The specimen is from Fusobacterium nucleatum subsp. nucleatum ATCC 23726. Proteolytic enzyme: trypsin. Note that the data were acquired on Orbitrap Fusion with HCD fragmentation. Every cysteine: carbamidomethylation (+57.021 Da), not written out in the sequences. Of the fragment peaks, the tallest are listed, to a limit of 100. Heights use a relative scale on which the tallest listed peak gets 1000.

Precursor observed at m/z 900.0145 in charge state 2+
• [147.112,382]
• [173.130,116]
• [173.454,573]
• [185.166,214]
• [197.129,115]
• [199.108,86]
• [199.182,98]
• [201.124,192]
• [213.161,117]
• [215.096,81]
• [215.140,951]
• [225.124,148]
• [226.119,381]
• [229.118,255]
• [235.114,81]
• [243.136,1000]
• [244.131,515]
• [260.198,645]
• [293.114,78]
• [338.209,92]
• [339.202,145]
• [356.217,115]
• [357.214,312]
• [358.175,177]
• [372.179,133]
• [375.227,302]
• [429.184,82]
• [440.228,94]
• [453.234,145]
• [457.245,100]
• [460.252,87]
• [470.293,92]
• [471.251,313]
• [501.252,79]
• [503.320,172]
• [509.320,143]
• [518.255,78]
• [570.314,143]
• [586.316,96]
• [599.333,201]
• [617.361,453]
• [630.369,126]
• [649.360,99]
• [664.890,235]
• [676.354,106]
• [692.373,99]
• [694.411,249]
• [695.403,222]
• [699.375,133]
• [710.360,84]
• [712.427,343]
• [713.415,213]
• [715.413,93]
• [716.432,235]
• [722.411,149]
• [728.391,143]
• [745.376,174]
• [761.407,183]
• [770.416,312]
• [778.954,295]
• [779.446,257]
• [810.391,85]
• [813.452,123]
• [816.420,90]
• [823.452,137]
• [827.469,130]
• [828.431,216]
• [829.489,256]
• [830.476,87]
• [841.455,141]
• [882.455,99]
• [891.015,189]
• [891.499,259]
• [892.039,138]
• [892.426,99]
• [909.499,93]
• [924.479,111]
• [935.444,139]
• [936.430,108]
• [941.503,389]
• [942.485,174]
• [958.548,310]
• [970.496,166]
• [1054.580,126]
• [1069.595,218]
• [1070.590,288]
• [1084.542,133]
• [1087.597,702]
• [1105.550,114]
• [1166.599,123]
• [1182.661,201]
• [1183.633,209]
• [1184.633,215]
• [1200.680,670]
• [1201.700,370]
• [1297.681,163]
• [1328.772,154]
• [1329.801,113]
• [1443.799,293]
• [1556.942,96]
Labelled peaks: y1+ (147.112), y2+ (260.198), y3+ (375.227), y4+ (503.320), y5+ (617.361), y6+ (716.432), y8+ (958.548), y9+ (1087.597), y10+ (1200.680), y11+ (1328.772), y11++ (664.890), y12+ (1443.799), y12++ (722.411), y13++ (778.954), b2+ (243.136), b3+ (356.217), b4+ (471.251), b5+ (599.333), b6+ (712.427), b7+ (841.455), b8+ (970.496), b10+ (1182.661), b13++ (770.416), y3-H2O+ (357.214), y9-H2O+ (1069.595), y9-NH3+ (1070.590), y10-NH3+ (1183.633), y12-H2O++ (713.415), b2-H2O+ (225.124), b3-H2O+ (338.209), b4-H2O+ (453.234), b6-H2O+ (694.411), b6-NH3+ (695.403), b7-H2O+ (823.452), b13-H2O++ (761.407), a2+ (215.140), p-H2O++ (891.015), p-NH3++ (891.499), int(LV-CO) (185.166), int(ID-CO) (201.124), int(LV) (213.161), int(ID) (229.118), int(DK) (244.131), int(LEE) (372.179), int(IIDK) (470.293), y10-NH3+ 13C (1184.633)
Ranking:
#1 EIIDKLEELVNKDIK (prob. 99%)
PTMs: none; Elemental formula: C80H139N19O27; Monoisotopic mass: 1798.0088 Da; Precursor error: +3.1 ppm; Bonds covered: 13 of 14; Protein: Threonine/alanine tRNA ligase second additional domain protein (HMPREF0397_2077, D5RFU2); Location: 118-132; Taxon: Fusobacterium nucleatum; Stretches of unproven order: E1-I2